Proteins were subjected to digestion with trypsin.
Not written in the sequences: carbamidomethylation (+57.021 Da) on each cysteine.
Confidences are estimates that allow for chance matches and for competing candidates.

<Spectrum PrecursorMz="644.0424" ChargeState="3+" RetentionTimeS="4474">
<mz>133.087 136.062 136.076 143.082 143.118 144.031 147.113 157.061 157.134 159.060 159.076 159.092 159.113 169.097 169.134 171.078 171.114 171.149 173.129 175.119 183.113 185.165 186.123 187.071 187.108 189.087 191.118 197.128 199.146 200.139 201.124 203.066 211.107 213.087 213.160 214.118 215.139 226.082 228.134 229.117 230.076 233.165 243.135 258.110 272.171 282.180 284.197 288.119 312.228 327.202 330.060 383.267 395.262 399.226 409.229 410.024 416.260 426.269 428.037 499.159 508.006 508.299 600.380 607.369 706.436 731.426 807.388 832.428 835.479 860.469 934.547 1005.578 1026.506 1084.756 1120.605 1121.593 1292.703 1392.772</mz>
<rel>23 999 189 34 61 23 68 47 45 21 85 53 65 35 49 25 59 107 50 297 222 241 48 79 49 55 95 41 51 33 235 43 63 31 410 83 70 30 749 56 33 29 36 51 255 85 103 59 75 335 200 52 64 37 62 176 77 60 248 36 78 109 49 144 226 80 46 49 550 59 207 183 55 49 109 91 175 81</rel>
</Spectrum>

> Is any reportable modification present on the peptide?
No, none to report.

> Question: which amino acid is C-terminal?
Arginine [R].

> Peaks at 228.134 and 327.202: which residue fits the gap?
The peaks are 99.068 apart, matching valine (V) with residue mass 99.068.

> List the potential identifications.
INVLVVTADAVEVVVHPR (99%)

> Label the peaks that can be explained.
175.119 (y1), 200.139 (a2), 211.107 (b2-NH3), 228.134 (b2), 258.110 (ADA internal), 272.171 (y2), 288.119 (TAD internal), 312.228 (VLV internal), 327.202 (b3), 399.226 (AVEV internal), 409.229 (y3), 426.269 (NVLV internal), 508.299 (y4), 607.369 (y5), 706.436 (y6), 835.479 (y7), 934.547 (y8), 1005.578 (y9), 1120.605 (y10), 1292.703 (y12)

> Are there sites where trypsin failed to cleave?
Zero.

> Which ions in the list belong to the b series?
b2 and b3.

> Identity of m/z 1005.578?
Ion y9 is the peak at m/z 1005.578: the last 9 residues (AVEVVVHPR), charge 1+.